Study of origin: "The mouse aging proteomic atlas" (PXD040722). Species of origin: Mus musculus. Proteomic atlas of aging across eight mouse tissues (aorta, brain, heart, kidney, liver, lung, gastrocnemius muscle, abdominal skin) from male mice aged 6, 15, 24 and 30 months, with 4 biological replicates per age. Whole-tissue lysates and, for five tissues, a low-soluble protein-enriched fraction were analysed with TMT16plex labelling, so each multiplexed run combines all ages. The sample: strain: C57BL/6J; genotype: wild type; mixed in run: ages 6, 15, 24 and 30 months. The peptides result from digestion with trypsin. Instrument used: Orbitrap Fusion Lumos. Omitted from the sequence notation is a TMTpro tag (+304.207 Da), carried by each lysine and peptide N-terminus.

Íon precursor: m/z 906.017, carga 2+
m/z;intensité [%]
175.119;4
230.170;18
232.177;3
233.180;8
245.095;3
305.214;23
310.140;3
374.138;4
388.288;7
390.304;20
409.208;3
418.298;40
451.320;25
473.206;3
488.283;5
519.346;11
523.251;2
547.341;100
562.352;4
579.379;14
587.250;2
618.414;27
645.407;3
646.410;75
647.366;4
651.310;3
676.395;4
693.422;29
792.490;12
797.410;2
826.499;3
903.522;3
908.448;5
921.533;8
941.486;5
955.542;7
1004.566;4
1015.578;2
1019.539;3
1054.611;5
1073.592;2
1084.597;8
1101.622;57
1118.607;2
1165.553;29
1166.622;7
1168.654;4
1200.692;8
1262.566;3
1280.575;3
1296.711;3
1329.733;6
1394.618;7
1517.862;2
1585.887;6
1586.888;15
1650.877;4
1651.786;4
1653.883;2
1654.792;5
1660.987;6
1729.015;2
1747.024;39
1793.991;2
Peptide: LEVPM[Oxidation]EVNQK [confident, 99%]
Modifications: oxidation on M5
Chemical formula: C67[13C]14H137N15[15N]4O24S
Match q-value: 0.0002
Taxon: Mus musculus
Precursor neutral mass: 1810.019 Da
Order not fixed by the main ion series: P4-M5
Assignments: 451.320 y1 | 579.379 y2 | 693.422 y3 | 792.490 y4 | 921.533 y5 | 418.298 b1 | 547.341 b2 | 646.410 b3 | 1019.539 b6 | 1118.607 b7 | 562.352 y2-NH3 | 676.395 y3-NH3 | 903.522 y5-H2O | 1004.566 y6-CH4SO | 1101.622 y7-CH4SO | 1200.692 y8-CH4SO | 1329.733 y9-CH4SO | 826.499 b5-CH4SO | 955.542 b6-CH4SO | 1054.611 b7-CH4SO | 1168.654 b8-CH4SO | 1296.711 b9-CH4SO | 390.304 a1 | 519.346 a2 | 618.414 a3 | 245.095 PM[Oxidation] internal | 374.138 PM[Oxidation]E internal | 473.206 EVPM[Oxidation] internal | 587.250 PM[Oxidation]EVN internal | 305.214 cleaved tag